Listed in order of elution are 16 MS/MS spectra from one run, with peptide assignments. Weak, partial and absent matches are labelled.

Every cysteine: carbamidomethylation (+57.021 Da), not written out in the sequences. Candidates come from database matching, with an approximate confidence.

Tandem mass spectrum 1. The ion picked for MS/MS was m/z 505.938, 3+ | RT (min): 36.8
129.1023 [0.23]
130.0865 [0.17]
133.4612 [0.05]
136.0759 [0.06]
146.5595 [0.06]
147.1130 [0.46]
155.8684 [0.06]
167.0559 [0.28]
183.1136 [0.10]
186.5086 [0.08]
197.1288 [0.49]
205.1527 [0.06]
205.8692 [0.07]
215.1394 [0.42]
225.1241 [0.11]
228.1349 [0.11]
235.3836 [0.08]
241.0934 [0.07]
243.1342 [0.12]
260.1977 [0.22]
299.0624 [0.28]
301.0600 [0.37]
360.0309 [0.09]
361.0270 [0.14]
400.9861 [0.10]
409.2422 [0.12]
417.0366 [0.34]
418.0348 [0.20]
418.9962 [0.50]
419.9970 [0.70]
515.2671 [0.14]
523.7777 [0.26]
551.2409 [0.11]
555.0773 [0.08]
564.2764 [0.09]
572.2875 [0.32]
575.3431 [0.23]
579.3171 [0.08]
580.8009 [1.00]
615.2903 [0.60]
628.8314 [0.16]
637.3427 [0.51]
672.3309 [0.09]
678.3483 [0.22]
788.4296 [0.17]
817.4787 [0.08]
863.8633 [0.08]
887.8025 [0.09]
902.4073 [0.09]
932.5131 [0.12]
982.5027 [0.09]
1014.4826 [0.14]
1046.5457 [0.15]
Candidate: ELINNDNKSEVIK [secure]
Share of listed intensity explained: 45%
Species: Plasmodium berghei
Fragment matches:
129.10  y1-H2O
130.09  y1-NH3
147.11  y1
215.14  a2
225.12  b2-H2O
228.13  int. IN
243.13  b2
260.20  y2
409.24  y7++
515.27  y9-NH3++
523.78  y9++
572.29  y10-NH3++
575.34  y5
580.80  y10++
628.83  y11-NH3++
637.34  y11++
817.48  y7
932.51  y8
1046.55  y9

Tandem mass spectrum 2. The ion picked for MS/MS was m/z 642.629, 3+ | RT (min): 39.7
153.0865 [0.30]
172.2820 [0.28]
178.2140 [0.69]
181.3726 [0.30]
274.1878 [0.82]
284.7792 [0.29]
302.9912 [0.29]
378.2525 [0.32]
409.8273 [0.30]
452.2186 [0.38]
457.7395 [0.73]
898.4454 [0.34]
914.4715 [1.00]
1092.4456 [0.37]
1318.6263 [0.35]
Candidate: VYDSSTETEPNTNVDVR [uncertain]
Fragment matches:
274.19  y2
457.74  y8++
914.47  y8

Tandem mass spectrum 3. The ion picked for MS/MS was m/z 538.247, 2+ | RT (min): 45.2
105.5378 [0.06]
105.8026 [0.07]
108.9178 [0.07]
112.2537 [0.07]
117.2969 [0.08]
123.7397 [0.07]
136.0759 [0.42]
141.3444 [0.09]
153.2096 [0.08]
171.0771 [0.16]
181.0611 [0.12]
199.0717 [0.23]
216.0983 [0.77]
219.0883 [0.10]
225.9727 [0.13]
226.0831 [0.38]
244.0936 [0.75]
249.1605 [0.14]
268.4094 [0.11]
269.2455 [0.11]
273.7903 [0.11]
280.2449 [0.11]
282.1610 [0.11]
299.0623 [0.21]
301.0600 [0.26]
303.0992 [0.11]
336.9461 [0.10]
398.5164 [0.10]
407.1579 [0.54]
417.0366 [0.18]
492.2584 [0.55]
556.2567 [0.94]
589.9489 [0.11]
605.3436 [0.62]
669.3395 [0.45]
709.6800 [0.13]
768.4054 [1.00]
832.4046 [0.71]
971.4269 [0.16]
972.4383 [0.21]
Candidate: NEYISM[Oxidation]FR [probable]
Share of listed intensity explained: 66%
Species: Plasmodium berghei
Fragment matches:
136.08  Y immonium
216.10  a2
226.08  b2-H2O
244.09  b2
407.16  b3
492.26  y4-CH4SO
556.26  y4
605.34  y5-CH4SO
669.34  y5
768.41  y6-CH4SO
832.40  y6

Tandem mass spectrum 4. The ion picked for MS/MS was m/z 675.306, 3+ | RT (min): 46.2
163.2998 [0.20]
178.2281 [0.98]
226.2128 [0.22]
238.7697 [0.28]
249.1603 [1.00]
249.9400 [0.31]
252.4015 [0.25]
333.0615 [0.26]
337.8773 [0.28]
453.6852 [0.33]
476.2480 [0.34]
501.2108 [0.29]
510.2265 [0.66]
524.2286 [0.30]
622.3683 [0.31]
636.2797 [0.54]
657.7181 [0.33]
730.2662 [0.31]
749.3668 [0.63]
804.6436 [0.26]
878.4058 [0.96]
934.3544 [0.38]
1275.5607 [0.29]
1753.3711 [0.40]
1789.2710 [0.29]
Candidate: IYEAHCCLVEICSQNK [probable]
Share of listed intensity explained: 46%
Species: Plasmodium berghei
Fragment matches:
249.16  a2
476.25  y4
501.21  int. YEAH
524.23  b8++
636.28  y5
749.37  y6
878.41  y7
934.35  b7
1275.56  b10

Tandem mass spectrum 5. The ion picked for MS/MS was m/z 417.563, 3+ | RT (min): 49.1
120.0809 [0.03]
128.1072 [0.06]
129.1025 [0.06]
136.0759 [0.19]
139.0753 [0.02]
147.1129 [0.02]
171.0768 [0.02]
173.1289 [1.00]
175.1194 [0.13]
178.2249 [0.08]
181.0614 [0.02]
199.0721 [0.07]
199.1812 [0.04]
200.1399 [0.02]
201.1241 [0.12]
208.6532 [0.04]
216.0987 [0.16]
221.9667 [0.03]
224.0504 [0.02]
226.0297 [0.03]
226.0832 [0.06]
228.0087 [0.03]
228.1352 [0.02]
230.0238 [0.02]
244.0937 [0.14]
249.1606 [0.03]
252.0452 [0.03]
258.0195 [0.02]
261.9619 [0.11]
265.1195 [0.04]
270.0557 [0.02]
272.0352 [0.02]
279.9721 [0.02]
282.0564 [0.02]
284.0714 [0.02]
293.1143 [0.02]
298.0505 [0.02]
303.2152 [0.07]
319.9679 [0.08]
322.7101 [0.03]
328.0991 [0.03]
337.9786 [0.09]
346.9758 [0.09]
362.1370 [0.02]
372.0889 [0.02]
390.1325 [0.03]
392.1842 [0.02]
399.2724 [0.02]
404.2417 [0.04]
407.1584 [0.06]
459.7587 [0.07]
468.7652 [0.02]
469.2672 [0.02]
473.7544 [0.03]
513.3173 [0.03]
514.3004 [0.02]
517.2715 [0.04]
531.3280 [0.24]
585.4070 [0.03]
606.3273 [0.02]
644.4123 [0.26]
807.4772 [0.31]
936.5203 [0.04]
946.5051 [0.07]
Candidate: SINEYLDLKR [secure]
Share of listed intensity explained: 70%
Species: Plasmodium berghei
Fragment matches:
136.08  Y immonium
173.13  a2
175.12  y1
200.14  y3-NH3++
201.12  b2
208.65  y3++
216.10  int. NE-CO
226.08  int. NE-H2O
228.14  int. IN
244.09  int. NE
265.12  int. EY-CO
293.11  int. EY
303.22  y2
322.71  y5++
392.18  int. YLD
399.27  y3-NH3
404.24  y6++
407.16  int. NEY
459.76  y7-H2O++
468.77  y7++
469.27  y7++ isotope
513.32  y4-H2O
514.30  y4-NH3
517.27  y8-NH3++
531.33  y4
644.41  y5
807.48  y6
936.52  y7

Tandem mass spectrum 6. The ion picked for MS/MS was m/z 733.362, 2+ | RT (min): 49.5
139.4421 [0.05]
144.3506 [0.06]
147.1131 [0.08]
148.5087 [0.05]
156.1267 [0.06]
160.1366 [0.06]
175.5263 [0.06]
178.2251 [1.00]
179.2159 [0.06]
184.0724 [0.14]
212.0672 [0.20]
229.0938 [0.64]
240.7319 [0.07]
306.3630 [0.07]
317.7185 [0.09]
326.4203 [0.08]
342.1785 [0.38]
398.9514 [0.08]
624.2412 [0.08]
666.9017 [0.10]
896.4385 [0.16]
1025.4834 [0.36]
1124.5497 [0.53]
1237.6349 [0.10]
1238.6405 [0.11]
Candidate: NNIVEEENTYLK [probable]
Share of listed intensity explained: 55%
Species: Plasmodium berghei
Fragment matches:
147.11  y1
212.07  b2-NH3
229.09  b2
342.18  b3
896.44  y7
1025.48  y8
1124.55  y9
1237.63  y10
1238.64  y10 isotope

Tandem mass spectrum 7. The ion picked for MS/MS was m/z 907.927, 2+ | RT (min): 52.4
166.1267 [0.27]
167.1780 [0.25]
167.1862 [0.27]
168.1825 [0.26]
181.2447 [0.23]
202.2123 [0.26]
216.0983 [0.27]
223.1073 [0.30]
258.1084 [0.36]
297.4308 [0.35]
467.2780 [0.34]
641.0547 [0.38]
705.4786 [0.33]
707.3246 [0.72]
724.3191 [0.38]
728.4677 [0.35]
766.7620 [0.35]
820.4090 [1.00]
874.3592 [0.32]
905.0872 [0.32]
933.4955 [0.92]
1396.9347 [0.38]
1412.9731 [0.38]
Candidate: YSQECTLILTEGDSAK [uncertain]
Fragment matches:
223.11  a2
707.32  y7
820.41  y8
933.50  y9

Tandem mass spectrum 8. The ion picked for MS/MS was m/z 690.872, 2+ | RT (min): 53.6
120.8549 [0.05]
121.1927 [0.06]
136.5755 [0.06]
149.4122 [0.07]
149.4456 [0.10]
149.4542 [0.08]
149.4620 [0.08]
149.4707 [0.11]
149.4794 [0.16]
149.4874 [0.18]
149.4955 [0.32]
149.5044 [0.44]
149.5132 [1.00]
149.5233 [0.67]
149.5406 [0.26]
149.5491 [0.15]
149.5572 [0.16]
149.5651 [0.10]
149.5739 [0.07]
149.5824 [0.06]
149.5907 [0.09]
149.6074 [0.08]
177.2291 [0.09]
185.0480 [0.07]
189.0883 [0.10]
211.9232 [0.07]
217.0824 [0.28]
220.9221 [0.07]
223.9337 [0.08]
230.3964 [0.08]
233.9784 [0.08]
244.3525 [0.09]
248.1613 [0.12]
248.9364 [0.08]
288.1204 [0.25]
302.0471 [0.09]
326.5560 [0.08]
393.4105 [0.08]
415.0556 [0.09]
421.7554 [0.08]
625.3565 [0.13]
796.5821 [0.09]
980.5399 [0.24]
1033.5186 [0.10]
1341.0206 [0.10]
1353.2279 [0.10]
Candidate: SEALNQITYITK [probable]
Share of listed intensity explained: 16%
Species: Plasmodium berghei
Fragment matches:
189.09  a2
217.08  b2
248.16  y2
288.12  b3
625.36  y5
980.54  y8

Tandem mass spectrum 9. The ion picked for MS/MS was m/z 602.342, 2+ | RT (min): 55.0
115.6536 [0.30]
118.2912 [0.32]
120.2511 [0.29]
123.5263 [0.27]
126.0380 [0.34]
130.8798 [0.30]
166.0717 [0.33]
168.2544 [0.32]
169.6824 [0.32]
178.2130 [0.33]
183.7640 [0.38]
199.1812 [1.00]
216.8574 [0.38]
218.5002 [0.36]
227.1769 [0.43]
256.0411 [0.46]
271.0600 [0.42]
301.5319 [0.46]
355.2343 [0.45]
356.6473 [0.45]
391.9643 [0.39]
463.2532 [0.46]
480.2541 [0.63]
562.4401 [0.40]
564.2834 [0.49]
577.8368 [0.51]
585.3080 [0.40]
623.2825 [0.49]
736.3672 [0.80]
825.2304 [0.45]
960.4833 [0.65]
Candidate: ILQLLCTSQK [secure]
Share of listed intensity explained: 36%
Species: Plasmodium berghei
Fragment matches:
199.18  a2
227.18  b2
355.23  b3
463.25  y4
480.25  y8-H2O++
623.28  y5
736.37  y6
960.48  y8-NH3

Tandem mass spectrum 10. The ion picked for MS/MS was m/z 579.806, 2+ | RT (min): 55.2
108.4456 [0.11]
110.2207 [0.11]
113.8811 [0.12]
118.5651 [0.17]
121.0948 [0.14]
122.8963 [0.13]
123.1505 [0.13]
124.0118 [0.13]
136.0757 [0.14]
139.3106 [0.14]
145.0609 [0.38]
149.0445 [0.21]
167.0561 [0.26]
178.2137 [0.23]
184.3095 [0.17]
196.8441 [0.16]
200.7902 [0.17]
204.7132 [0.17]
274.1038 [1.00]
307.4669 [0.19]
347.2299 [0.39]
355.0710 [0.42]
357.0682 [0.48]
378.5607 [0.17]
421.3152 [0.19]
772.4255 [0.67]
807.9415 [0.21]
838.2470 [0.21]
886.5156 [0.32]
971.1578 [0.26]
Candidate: SGEIYYVLSK [probable]
Share of listed intensity explained: 34%
Species: Plasmodium berghei
Fragment matches:
136.08  Y immonium
145.06  b2
274.10  b3
347.23  y3
772.43  y6

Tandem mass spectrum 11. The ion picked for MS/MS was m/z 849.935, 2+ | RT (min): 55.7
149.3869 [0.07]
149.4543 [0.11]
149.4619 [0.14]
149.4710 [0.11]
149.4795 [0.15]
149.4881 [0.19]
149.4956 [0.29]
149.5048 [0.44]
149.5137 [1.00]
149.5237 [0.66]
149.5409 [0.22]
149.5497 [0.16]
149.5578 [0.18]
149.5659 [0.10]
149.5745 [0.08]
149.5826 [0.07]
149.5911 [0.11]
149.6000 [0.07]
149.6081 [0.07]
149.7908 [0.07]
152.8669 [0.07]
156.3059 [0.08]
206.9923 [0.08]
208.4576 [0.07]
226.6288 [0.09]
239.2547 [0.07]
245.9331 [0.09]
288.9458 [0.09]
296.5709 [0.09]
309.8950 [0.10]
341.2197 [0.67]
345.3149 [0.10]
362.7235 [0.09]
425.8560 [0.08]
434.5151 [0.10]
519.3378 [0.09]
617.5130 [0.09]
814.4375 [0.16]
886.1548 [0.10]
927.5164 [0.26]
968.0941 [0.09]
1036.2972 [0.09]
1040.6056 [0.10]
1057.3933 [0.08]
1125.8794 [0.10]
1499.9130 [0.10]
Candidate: TNSNNQIISALSDPPK [probable]
Share of listed intensity explained: 16%
Species: Plasmodium berghei
Fragment matches:
341.22  y3
814.44  y8
927.52  y9
1040.61  y10

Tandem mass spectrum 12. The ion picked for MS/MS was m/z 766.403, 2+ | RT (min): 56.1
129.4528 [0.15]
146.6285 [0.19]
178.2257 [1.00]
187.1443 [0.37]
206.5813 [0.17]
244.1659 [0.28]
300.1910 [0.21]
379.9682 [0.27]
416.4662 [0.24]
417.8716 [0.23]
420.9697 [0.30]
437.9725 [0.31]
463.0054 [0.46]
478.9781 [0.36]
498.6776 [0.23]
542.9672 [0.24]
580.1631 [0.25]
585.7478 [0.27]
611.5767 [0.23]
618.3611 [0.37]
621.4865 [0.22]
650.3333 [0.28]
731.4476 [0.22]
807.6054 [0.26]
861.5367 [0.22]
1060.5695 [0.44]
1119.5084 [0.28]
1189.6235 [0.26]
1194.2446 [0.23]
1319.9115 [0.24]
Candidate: ITQEEEAIFINPK [probable]
Share of listed intensity explained: 25%
Species: Plasmodium berghei
Fragment matches:
187.14  a2
244.17  y2
618.36  y5
650.33  y11-H2O++
731.45  y6
1060.57  y9
1189.62  y10

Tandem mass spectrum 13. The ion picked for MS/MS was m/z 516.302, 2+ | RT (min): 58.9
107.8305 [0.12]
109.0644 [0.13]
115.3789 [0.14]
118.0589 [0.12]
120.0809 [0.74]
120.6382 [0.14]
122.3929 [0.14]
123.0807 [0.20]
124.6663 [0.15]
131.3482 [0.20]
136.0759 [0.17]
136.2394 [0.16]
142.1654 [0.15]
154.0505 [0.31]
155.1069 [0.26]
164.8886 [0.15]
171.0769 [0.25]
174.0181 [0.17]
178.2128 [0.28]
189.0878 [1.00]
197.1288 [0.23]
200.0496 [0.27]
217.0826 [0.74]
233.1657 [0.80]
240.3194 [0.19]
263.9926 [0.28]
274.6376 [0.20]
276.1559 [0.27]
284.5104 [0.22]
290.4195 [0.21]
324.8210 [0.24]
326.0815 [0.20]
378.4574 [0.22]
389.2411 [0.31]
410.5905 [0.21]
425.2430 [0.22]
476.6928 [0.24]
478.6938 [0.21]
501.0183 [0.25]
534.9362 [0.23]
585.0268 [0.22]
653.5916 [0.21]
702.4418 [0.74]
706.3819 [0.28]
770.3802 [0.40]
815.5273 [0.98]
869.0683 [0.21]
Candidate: SEISLILEK [probable]
Share of listed intensity explained: 29%
Species: Plasmodium berghei
Fragment matches:
189.09  a2
217.08  b2
276.16  y2
389.24  y3
702.44  y6
815.53  y7

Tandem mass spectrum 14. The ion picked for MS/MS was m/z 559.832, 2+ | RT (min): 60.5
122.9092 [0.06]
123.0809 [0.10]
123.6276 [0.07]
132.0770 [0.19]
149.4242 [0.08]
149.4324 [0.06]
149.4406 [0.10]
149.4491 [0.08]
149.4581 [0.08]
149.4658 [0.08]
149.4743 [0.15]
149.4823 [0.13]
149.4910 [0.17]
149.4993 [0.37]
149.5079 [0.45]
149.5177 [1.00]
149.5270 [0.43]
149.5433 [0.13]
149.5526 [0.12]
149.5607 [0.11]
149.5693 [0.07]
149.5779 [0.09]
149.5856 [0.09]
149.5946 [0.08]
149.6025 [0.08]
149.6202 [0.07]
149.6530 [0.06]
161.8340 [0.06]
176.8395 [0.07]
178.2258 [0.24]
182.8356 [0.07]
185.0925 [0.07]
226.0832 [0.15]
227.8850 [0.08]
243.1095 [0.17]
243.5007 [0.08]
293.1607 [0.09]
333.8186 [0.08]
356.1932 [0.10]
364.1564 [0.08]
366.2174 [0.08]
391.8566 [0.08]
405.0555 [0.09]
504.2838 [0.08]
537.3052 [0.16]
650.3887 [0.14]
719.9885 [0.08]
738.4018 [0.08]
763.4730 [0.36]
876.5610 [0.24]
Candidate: NQIILNYLK [secure]
Share of listed intensity explained: 18%
Species: Plasmodium berghei
Fragment matches:
226.08  b2-NH3
243.11  b2
356.19  b3
537.31  y4
650.39  y5
763.47  y6
876.56  y7

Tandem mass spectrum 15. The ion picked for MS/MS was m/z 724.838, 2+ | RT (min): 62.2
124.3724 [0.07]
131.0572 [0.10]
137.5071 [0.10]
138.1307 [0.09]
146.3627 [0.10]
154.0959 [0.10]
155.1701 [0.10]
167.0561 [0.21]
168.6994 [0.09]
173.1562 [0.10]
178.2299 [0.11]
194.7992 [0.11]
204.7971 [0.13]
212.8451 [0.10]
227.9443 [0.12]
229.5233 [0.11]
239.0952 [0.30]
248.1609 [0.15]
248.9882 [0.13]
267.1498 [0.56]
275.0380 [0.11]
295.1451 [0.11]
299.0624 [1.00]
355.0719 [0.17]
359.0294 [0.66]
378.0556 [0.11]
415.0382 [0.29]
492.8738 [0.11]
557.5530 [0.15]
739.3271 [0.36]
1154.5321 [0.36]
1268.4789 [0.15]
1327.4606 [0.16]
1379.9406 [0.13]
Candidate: FFTSNIFDNDTK [probable]
Share of listed intensity explained: 23%
Species: Plasmodium berghei
Fragment matches:
248.16  y2
267.15  a2
295.15  b2
739.33  y6
1154.53  y10

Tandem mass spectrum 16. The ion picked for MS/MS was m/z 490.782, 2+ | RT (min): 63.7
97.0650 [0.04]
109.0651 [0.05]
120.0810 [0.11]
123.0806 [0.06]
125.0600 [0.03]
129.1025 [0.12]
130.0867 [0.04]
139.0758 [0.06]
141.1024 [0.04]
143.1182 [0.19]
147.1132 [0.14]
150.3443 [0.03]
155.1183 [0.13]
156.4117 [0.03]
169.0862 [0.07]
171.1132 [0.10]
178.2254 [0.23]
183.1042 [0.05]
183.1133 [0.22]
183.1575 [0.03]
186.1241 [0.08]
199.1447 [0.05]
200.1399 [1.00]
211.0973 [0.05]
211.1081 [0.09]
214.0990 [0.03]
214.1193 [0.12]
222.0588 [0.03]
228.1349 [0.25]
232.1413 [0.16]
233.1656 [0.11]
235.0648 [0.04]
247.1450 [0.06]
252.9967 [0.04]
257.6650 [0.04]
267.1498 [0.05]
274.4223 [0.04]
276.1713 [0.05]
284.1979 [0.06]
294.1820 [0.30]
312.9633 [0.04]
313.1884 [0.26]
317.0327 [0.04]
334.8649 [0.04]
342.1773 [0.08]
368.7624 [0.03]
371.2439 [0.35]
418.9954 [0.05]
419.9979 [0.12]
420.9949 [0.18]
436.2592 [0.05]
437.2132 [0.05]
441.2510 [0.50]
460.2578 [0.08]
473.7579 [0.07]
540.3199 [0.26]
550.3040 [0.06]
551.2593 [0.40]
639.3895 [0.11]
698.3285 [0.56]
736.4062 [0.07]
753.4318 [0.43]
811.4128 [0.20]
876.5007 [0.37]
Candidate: NLNVVFFK [secure]
Share of listed intensity explained: 44%
Species: Plasmodium berghei
Fragment matches:
120.08  F immonium
129.10  y1-H2O
130.09  y1-NH3
147.11  y1
200.14  a2
211.11  b2-NH3
228.13  b2
276.17  y2-H2O
294.18  y2
313.19  int. NVV
342.18  b3
441.25  b4
460.26  int. NVVF
540.32  b5
639.39  y5
736.41  y6-NH3
753.43  y6
Probable co-eluting peptide: GIIFGFDGR [z=2] - b2 171.11, y2 232.14, b3 284.20, y5 551.26, y6 698.33, y7 811.41

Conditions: The sample was obtained from Plasmodium berghei ANKA. The digestion used trypsin. Data were collected on Orbitrap Fusion Lumos.